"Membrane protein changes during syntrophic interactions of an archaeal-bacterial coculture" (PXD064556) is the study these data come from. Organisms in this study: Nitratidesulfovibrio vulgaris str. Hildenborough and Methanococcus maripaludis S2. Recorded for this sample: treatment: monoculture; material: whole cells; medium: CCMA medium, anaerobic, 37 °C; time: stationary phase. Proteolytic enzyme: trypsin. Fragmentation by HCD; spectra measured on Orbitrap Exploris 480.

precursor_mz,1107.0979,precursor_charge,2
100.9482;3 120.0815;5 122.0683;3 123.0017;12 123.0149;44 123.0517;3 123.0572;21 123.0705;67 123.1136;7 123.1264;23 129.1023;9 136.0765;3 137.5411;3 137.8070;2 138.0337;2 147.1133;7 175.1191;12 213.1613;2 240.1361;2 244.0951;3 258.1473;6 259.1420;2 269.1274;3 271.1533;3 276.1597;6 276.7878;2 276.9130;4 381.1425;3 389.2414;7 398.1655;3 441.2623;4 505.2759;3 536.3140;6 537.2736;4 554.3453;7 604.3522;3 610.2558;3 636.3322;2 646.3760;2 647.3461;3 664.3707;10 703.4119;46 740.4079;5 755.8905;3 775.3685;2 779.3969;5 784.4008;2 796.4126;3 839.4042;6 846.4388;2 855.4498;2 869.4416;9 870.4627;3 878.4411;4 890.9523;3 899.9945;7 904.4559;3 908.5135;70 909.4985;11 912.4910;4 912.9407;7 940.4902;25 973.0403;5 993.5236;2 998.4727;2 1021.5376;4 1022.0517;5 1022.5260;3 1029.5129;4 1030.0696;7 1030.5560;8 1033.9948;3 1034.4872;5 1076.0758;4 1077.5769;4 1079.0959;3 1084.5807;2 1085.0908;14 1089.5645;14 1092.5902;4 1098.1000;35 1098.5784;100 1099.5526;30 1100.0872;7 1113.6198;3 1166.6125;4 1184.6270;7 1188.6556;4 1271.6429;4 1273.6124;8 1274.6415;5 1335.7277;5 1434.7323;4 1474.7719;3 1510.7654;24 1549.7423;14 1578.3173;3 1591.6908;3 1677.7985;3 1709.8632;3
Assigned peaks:
- 175.1191: y1 +R
- 505.2759: y4 +QTT
- 604.3522: y5 +V
- 703.4119: y6 +V
- 1188.6556: y11
- 1335.7277: y12 +F
- 908.5135: y17^2
- 973.0403: y18^2 +E
- 1030.0696: y19^2 +N
- 269.1274: b3 +GPN
- 398.1655: b4 +E
- 878.4411: b9
- 1510.7654: b15
- 755.8905: b15^2
- 259.1420: y2-NH3
- 1113.6198: y10-H2O
- 1474.7719: y13-NH3
- 899.9945: y17-NH3^2
- 1021.5376: y19-NH3^2
- 381.1425: b4-NH3
- 796.4126: b16-H2O^2
- 846.4388: b17-NH3^2
- 1098.1000: precursor-H2O^2
- 1098.5784: precursor-NH3^2
- 120.0815: imm F
Peptide matches:
1. GPNEPGGIRFGILSDVVQTTR [very likely]
Formula: C96H157N29O31 | Mass error: +9.6 ppm | Intensity explained: 40% | Residues the ladder does not order: G1-P2, P5-R9, G11-D15, Q18-T20
Likely also present: NRGLIGEEAPFSYDQFLEK [z=2] - y1 147.1133, b2 271.1533, y3 389.2414, b4 441.2623, y4 536.3140, b5 554.3453, y5 664.3707, b7 740.4079, y6 779.3969, b9 940.4902, b12 1271.6429, y10 1273.6124, b14 1549.7423, b15 1677.7985